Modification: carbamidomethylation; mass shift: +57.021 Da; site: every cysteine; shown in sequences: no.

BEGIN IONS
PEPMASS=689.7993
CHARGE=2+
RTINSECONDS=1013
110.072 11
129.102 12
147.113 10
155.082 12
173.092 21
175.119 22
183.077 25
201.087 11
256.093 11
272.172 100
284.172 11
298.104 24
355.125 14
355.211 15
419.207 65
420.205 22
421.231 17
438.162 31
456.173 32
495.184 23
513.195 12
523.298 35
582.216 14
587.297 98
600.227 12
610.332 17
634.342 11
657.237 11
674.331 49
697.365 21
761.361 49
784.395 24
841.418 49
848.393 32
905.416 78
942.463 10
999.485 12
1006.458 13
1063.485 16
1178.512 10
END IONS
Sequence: EADGTGSSSPAPM[+15.9949]R, probability 99%
Mods: oxidation on M13; Formula: C53H87N17O24S; Explained intensity: 72%; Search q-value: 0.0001; From protein: Coiled-coil domain-containing protein 88B (Ccdc88b, Q4QRL3); Species: Mus musculus; Order not shown by the fragments: E1-A2, P10-A11, P12-M13
Interpreted peaks: y_5 = 587.297; y_9 = 905.416; y_3 = 419.207; y_7 = 761.361; y_6 = 674.331; y_9-CH4SO = 841.418; y_5-CH4SO = 523.298; b_5-H2O = 456.173; y_8 = 848.393; b_2-H2O = 183.077; b_3-H2O = 298.104; y_8-CH4SO = 784.395; y_1 = 175.119; a_2 = 173.092; y_7-CH4SO = 697.365; y_6-CH4SO = 610.332; y_11 = 1063.485; y_3-CH4SO = 355.211; b_4-H2O = 355.125; y_10 = 1006.458; y_11-CH4SO = 999.485; b_6-H2O = 513.195; b_7-H2O = 600.227; b_2 = 201.087; y_10-CH4SO = 942.463; y_12 = 1178.512

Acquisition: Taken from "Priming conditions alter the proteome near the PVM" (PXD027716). This sample is of Mus musculus origin. The proteins had been digested by trypsin. Tandem mass spectra were obtained on Q Exactive HF by means of HCD fragmentation.